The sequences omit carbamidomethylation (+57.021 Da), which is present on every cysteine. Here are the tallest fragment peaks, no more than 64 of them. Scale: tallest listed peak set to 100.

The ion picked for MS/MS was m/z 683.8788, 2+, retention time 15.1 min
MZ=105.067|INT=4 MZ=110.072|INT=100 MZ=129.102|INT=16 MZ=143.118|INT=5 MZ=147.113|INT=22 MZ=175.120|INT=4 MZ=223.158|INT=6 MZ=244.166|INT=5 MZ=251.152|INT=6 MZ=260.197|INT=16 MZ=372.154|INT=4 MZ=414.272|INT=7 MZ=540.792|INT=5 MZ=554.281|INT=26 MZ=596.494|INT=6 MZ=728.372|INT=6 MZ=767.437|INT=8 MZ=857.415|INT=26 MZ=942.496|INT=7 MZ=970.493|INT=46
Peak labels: 110.072 [imm(H)] | 129.102 [y1-H2O] | 147.113 [y1] | 223.158 [int LH-CO] | 251.152 [int LH] | 260.197 [y2] | 372.154 [int ANDA] | 554.281 [b10²⁺] | 728.372 [b7] | 857.415 [b8] | 942.496 [a9] | 970.493 [b9]
Leading candidate: RTANDAVELHIK
Confidence in the match: 90%
Modifications: none
Elemental formula: C58H99N19O19
Calculated monoisotopic mass: 1365.7365 Da
Matched intensity: 87%
Backbone bonds with an ion: 5 of 11
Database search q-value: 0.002
Organism: Mus musculus
Measured neutral mass: 1365.743 Da
Order not shown by the fragments: R1-V7

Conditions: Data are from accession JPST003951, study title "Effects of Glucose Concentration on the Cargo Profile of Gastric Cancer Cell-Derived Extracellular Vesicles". This one is from Mus musculus. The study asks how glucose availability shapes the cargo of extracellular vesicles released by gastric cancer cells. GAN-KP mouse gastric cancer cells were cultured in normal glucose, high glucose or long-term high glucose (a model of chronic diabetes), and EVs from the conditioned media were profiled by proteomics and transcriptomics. The proteins had been digested by trypsin. Source instrument: Q Exactive.